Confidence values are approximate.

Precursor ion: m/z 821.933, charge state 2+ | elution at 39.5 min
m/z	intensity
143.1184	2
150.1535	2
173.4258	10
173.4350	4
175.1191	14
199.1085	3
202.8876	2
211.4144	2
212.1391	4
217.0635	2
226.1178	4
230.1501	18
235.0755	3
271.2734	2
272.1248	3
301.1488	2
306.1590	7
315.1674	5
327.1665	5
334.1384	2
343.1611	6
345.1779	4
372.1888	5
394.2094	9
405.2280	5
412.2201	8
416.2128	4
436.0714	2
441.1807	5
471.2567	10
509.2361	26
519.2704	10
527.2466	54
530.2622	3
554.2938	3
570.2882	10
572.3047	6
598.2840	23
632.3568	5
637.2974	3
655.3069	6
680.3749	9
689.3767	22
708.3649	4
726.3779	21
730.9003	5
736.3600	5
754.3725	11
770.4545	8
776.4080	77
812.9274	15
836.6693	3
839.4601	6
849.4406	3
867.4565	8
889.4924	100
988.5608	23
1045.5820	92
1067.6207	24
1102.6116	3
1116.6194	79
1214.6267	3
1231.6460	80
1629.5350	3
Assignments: 175.1191 = y1 | 306.1590 = y2 | 405.2280 = y3 | 519.2704 = y4 | 632.3568 = y5 | 689.3767 = y6 | 776.4080 = y7 | 889.4924 = y8 | 988.5608 = y9 | 1045.5820 = y10 | 1116.6194 = y11 | 1231.6460 = y12 | 680.3749 = y13^2 | 730.9003 = y14^2 | 412.2201 = b4 | 527.2466 = b5 | 598.2840 = b6 | 655.3069 = b7 | 754.3725 = b8 | 867.4565 = b9 | 1214.6267 = y12-NH3 | 394.2094 = b4-H2O | 509.2361 = b5-H2O | 637.2974 = b7-H2O | 736.3600 = b8-H2O | 849.4406 = b9-H2O | 570.2882 = a6 | 726.3779 = a8 | 839.4601 = a9 | 812.9274 = parent-H2O^2 | 212.1391 = internal-TK-H2O | 230.1501 = internal-TK | 315.1674 = internal-KDA | 327.1665 = internal-TKD-H2O | 343.1611 = internal-DAGV | 345.1779 = internal-TKD | 372.1888 = internal-KDAG | 416.2128 = internal-ATKD
Best candidate: [Gln->pyro-Glu]-QATKDAGVISGLNVMR
P(correct): 99%
Mods: cyclisation to pyroglutamate on the N-terminus; Formula: C69H119N21O23S; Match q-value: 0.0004

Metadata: For digestion, trypsin was used. Run on Orbitrap Fusion, fragmented with HCD.